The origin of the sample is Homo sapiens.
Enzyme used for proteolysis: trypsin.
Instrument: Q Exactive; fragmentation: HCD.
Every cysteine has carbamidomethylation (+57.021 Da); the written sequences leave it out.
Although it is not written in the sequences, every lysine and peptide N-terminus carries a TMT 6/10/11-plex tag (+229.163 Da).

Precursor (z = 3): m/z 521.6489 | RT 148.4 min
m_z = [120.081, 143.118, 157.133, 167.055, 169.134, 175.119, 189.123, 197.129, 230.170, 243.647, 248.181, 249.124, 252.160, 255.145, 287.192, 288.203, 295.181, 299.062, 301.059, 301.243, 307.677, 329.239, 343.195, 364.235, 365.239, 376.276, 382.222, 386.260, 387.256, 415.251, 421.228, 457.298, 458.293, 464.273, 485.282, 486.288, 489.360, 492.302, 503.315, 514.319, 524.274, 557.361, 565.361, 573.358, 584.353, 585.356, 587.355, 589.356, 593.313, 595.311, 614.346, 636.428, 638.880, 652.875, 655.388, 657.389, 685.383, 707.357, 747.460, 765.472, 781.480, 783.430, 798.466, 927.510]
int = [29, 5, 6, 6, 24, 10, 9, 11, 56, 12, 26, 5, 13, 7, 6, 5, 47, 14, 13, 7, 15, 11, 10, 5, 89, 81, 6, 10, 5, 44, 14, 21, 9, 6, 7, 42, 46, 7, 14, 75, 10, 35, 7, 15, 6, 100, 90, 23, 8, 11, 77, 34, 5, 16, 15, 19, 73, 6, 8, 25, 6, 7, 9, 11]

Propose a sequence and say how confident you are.
GQAQAIEFLK [confident, 99%]

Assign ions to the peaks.
120.081 [imm F]; 230.170 [tag ion]; 287.192 [b1]; 376.276 [y1]; 387.256 [a2]; 415.251 [b2]; 458.293 [a3]; 486.288 [b3]; 489.360 [y2]; 614.346 [b4]; 636.428 [y3]; 638.880 [y9^2+]; 657.389 [a5]; 685.383 [b5]; 747.460 [y4-H2O]; 765.472 [y4]; 798.466 [b6]; 927.510 [b7]
Likely interfering peptide: SFENSLGINVPR, charge 3, m/z 521.29; its peaks: 175.119 [y1]; 464.273 [b2]; 485.282 [y4]; 593.313 [b3]; 655.388 [y6]; 707.357 [b4]